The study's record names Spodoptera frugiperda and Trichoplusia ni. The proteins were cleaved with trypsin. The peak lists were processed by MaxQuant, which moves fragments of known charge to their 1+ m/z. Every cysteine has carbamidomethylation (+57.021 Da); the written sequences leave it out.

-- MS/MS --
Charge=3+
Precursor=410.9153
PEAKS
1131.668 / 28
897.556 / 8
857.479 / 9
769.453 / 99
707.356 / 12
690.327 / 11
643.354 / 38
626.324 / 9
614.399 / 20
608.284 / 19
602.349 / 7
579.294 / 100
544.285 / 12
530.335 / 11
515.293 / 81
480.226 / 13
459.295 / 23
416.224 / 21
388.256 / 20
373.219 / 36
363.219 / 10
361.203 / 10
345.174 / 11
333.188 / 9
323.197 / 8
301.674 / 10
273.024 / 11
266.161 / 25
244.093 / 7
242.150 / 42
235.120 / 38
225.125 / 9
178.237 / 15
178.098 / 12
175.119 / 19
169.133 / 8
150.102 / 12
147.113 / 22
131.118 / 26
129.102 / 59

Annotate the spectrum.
{"147.11": "y1+", "388.26": "y4+", "459.30": "y5+", "530.34": "y6+", "769.45": "y9+", "897.56": "y10+", "1131.67": "y12+", "129.10": "y1-H2O+", "169.13": "a2+", "242.15": "internal GAL"}

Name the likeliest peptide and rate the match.
VPHKPAAAAGALK, almost certain, 99%

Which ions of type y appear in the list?
y1, y4, y5, y6, y9, y10 and y12.

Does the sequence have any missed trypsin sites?
Missed cleavages: none.

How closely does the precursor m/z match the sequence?
The m/z calculates to 410.9154, so the error is -0.3 ppm.

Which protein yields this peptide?
U5 small nuclear ribonucleoprotein 200 kDa helicase (LOC113505650, A0A7E5WTU0, Trichoplusia ni), residues 1878 to 1890.